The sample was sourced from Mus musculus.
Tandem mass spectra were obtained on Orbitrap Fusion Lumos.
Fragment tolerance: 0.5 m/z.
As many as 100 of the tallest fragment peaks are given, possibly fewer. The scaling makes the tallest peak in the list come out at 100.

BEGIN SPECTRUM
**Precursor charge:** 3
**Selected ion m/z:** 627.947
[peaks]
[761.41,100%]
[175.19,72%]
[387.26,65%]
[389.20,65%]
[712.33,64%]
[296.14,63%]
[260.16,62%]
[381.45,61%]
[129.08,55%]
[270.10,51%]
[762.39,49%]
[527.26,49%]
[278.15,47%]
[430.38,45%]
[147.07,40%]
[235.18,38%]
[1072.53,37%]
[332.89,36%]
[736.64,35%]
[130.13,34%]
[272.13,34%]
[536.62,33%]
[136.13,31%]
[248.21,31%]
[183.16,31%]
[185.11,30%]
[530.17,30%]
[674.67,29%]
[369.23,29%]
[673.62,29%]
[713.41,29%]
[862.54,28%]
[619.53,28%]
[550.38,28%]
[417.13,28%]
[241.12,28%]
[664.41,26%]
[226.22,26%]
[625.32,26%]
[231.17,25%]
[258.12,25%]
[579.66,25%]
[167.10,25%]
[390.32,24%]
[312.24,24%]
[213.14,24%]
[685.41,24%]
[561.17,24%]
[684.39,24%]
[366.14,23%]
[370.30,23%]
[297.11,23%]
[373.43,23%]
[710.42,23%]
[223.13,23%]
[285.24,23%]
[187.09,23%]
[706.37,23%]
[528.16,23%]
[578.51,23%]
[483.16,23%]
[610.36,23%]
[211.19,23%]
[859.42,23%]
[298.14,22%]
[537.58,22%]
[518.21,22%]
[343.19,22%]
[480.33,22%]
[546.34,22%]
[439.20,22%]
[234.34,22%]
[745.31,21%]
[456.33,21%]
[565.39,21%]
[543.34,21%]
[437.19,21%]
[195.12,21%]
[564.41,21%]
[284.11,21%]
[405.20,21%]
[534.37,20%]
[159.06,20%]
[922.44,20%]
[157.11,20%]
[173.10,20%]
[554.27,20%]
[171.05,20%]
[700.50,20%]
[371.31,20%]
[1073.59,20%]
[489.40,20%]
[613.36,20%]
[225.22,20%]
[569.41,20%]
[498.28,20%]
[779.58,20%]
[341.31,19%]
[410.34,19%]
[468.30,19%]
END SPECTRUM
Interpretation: ASHPGDFPLTPHAS[Phospho]PDR
Certainty: 99%
Mods: phosphorylation on S14
Bond coverage: 12 of 16
Protein: Semaphorin-6B (Sema6b, O54951)
Position in protein: 783-799
Taxon: Mus musculus
Precursor neutral mass: 1880.819 Da
Residues whose order the peaks leave open: A1-S2, P4-D6, P15-D16
Fragment assignments:
b2	159.06
y1	175.19
b3	296.14
y6-H3PO4++	332.89
y3-H2O	369.23
y3	387.26
b8++	405.20
y7++	430.38
y4-H3PO4	456.33
y5-H3PO4	527.26
y5-H3PO4 isotope	528.16
y4	554.27
b6	565.39
y5	625.32
y6-H3PO4	664.41
a7	684.39
b7	712.33
b7 isotope	713.41
y6-NH3 or y13++	745.31
y7-H3PO4	761.41
y6	762.39
y7	859.42
b9	922.44